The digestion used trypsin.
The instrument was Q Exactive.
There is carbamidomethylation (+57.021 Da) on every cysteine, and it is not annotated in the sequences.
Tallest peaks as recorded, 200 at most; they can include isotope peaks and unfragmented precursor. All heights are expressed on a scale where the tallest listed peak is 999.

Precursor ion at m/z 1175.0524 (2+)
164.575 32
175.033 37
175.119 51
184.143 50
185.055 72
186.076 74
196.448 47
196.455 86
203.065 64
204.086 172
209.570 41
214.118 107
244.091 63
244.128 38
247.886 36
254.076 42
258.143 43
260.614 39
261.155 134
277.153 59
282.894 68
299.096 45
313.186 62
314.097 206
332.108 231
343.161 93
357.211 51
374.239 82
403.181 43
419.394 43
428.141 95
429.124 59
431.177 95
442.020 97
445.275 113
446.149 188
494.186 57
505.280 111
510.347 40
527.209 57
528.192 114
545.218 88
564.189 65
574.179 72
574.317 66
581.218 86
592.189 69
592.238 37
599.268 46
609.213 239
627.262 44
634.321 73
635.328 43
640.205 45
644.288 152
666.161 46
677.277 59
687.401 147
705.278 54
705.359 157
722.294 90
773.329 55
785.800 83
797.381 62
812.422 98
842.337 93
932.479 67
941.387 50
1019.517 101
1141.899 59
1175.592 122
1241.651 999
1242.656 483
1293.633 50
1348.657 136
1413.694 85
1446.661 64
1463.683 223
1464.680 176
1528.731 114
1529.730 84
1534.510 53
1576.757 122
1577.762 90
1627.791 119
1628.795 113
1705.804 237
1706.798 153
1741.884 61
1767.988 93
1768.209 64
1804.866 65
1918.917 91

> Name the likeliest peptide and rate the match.
1. DSEVNVEIDSQNSNLAEMLNK (secure)

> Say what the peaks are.
  261.155 y2
  374.239 y3
  505.280 y4
  634.321 y5
  705.359 y6
  932.479 y8
  1019.517 y9
  1348.657 y12
  1463.683 y13
  1576.757 y14
  1705.804 y15
  1804.866 y16
  1918.917 y17
  203.065 b2
  332.108 b3
  431.177 b4
  545.218 b5
  644.288 b6
  773.329 b7
  244.128 y2-NH3
  357.211 y3-NH3
  1446.661 y13-NH3
  185.055 b2-H2O
  314.097 b3-H2O
  527.209 b5-H2O
  528.192 b5-NH3
  627.262 b6-NH3
  403.181 a4
  313.186 int(VNV)
  343.161 int(EVN)
  635.328 y5+i
  1464.680 y13+i
  1577.762 y14+i
  1706.798 y15+i

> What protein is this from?
Keratin, type I cytoskeletal 18-like (LOC115577206, A0A671WW90), residues 274 to 294.

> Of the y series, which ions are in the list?
y2, y3, y4, y5, y6, y8, y9, y12, y13, y14, y15, y16 and y17.